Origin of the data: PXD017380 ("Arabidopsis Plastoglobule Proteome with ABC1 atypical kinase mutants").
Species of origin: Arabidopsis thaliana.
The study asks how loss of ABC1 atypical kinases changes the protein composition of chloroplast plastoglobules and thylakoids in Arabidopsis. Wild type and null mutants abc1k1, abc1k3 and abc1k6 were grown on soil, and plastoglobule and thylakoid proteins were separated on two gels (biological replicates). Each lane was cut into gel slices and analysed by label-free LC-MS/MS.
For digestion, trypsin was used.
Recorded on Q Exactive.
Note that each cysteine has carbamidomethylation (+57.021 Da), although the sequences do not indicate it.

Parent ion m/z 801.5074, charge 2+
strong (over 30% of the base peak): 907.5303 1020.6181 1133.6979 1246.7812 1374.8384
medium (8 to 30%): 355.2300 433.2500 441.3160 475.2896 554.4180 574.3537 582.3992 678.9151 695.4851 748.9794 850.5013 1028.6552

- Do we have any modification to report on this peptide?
  Modifications to report: none.

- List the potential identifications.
  KVQLLLGYLVQSIK
Probability: 99%

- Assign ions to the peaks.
  907.5303	y8
1020.6181	y9
1133.6979	y10
1246.7812	y11
1374.8384	y12
695.4851	b6
574.3537	y5
1028.6552	b9
582.3992	b5
475.2896	y4
850.5013	y7
678.9151	y12-H2O(2+)
433.2500	internal GYLV

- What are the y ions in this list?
  y4, y5, y7, y8, y9, y10, y11 and y12.